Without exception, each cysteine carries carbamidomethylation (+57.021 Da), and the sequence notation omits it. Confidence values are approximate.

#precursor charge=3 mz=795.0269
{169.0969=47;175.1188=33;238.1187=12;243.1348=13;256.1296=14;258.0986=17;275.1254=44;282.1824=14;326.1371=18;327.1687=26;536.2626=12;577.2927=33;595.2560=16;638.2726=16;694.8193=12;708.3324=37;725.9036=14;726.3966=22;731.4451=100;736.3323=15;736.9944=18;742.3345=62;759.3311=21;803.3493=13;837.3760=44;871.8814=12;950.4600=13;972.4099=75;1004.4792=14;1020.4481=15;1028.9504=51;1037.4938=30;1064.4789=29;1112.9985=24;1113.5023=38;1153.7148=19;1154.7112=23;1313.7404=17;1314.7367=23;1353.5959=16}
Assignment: ASPALGSGHHDGSGDSLEMSSLDR
Estimated probability: 0.99
PTMs: none
Error: +3.5 ppm
Cleavages seen: 13 of 23
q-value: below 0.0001
Stretches of unproven order: A1-S2, G6-G8, H10-D11, G12-D15, S20-D23
Fragment matches: y19²⁺ 972.4099, y22³⁺ 742.3345, y20²⁺ 1028.9504, internal PA 169.0969, y7 837.3760, internal HH 275.1254, y22²⁺ M+1 1113.5023, y6 708.3324, y1 175.1188, y5 577.2927, y9 1037.4938, y21²⁺ 1064.4789, b4 327.1687, y22²⁺ 1112.9985, y13 1353.5959, internal PAL 282.1824, b3 256.1296, internal LE 243.1348, y8 950.4600, y15²⁺ 803.3493, b3-H2O 238.1187, y16²⁺ 871.8814

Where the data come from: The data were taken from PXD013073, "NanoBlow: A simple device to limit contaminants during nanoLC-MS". Species: Mus musculus. For digestion, trypsin was used. Acquisition details: instrument Q Exactive, fragmentation HCD.